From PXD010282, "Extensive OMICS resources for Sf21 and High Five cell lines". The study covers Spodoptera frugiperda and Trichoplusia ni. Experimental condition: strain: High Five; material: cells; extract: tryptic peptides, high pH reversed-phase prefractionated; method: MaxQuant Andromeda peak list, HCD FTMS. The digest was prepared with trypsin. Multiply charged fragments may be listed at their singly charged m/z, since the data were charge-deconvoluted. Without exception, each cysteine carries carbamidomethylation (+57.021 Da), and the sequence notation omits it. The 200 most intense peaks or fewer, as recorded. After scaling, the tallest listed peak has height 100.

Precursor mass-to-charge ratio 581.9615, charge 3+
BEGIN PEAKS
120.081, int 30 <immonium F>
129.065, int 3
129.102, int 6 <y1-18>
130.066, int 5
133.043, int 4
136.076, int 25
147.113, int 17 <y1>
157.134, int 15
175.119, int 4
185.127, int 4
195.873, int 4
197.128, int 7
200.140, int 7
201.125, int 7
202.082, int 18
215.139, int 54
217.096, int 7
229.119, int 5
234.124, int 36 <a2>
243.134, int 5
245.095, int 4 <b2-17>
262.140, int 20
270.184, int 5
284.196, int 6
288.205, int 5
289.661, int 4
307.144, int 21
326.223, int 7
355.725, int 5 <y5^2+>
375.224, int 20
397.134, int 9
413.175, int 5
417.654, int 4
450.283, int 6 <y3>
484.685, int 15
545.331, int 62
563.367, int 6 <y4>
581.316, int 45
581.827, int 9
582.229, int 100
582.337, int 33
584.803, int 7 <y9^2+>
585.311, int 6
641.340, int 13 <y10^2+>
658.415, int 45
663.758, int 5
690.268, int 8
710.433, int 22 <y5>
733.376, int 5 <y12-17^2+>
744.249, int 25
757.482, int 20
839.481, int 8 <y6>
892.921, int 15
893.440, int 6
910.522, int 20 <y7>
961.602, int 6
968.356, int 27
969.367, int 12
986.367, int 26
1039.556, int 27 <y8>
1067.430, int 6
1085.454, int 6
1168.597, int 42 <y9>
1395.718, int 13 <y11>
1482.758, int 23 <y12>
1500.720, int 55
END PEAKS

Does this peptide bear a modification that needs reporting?
Negative.

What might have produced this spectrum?
NFSNIEEAEFLFRK
Certainty: secure, 99%

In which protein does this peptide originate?
60 kDa SS-A/Ro ribonucleoprotein homolog (LOC113494479, A0A7E5VK22, Trichoplusia ni), residues 493 to 506.

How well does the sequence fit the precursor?
Expected m/z 581.9615; deviation -0.1 ppm.

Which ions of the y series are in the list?
y1, y3, y4, y5, y6, y7, y8, y9, y10, y11 and y12.

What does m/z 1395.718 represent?
The ion observed at m/z 1395.718 is y11. It represents the last 11 residues (NIEEAEFLFRK), charge 1+.